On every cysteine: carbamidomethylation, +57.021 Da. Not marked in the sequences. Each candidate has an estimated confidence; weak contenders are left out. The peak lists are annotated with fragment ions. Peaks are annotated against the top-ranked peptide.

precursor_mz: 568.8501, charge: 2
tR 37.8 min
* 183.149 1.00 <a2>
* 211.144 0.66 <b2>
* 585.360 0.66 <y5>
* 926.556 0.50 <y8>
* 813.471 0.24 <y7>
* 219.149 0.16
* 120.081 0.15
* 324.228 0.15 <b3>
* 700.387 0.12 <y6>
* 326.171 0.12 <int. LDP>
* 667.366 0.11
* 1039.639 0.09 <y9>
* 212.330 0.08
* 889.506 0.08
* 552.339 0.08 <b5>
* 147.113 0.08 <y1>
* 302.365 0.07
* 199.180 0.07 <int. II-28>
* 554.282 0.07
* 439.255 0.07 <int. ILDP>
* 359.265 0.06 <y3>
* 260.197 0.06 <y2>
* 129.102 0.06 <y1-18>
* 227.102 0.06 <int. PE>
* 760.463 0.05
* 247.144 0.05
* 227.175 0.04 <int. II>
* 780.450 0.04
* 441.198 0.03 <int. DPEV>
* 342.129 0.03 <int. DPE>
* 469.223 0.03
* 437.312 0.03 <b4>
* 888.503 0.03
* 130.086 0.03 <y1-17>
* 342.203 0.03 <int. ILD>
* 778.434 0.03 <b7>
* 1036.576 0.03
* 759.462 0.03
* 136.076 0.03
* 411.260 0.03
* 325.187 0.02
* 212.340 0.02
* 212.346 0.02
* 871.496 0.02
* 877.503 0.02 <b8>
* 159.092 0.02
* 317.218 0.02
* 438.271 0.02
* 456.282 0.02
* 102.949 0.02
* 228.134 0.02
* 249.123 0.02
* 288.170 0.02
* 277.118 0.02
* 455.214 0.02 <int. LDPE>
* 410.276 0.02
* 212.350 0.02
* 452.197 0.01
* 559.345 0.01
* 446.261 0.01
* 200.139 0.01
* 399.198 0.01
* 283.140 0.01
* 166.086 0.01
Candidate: PIILDPEVLK
Certainty: very high, 99%
PTMs: none | Formula: C54H93N11O15 | Matched intensity: 76% | Backbone bonds with an ion: 8 of 9 | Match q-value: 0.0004 | Order taken from the database: P6-E7
Likely also present: VFESLIEAVK [z=2] - b2 247.14, y3 317.22, y4 446.26, y5 559.35, y7 759.46, y8 888.50

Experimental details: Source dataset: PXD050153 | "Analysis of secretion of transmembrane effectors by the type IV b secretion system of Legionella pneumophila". The sample comes from Legionella pneumophila. Peptides were generated by digestion with trypsin. Tandem mass spectra were obtained on Q Exactive by means of HCD fragmentation.